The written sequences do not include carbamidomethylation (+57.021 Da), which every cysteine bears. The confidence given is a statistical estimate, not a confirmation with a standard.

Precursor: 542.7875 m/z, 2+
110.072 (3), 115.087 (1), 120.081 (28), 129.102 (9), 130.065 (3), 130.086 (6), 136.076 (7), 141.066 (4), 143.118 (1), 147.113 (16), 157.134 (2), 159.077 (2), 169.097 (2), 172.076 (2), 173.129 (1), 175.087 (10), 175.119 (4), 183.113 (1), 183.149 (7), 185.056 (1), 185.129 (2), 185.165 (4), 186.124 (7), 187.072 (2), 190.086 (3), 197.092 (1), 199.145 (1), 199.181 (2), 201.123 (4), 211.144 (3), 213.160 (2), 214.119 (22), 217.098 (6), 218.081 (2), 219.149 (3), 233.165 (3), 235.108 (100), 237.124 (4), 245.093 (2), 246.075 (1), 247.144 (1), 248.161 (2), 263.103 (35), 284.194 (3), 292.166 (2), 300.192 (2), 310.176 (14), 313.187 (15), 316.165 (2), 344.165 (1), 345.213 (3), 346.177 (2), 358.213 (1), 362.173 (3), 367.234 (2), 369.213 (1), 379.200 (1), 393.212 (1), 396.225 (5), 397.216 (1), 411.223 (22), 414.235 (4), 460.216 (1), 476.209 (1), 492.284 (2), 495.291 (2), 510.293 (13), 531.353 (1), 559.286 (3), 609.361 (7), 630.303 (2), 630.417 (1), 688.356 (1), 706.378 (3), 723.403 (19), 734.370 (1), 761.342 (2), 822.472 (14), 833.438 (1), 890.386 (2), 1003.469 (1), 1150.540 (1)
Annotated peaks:
147.113	y(1) +K
310.176	y(2) +Y
411.223	y(3) +T
510.293	y(4) +V
609.361	y(5) +V
723.403	y(6) +N
822.472	y(7) +V
263.103	b(2) +DF
362.173	b(3) +V
476.209	b(4) +N
129.102	y(1)-H2O
130.086	y(1)-NH3
292.166	y(2)-H2O
393.212	y(3)-H2O
492.284	y(4)-H2O
706.378	y(6)-NH3
245.093	b(2)-H2O
344.165	b(3)-H2O
235.108	a(2)
173.129	int VT-CO
183.113	int VT-H2O
186.124	int VN-CO
199.145	int VV
201.123	int VT
214.119	int VN
219.149	int FV-CO
247.144	int FV
300.192	int VVT
313.187	int VNV
414.235	int NVVT
120.081	immonium F
136.076	immonium Y
Ranked matches:
* DFVNVVTYK [0.99]
Mods: none
Chemical formula: C51H77N11O15
Bonds covered: 7 of 8
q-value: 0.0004
Observed mass: 1083.560 Da

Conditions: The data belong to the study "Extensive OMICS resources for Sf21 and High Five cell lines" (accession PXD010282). Organisms in this study: Spodoptera frugiperda and Trichoplusia ni. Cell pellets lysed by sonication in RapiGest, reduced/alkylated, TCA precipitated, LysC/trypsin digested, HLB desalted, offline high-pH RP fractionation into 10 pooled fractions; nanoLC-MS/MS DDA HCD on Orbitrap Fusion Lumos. Recorded for this sample: strain: Sf21; material: cells; extract: tryptic peptides, high pH reversed-phase prefractionated; method: MaxQuant Andromeda peak list, HCD FTMS. Enzyme: trypsin. The peak lists were processed by MaxQuant, which moves fragments of known charge to their 1+ m/z.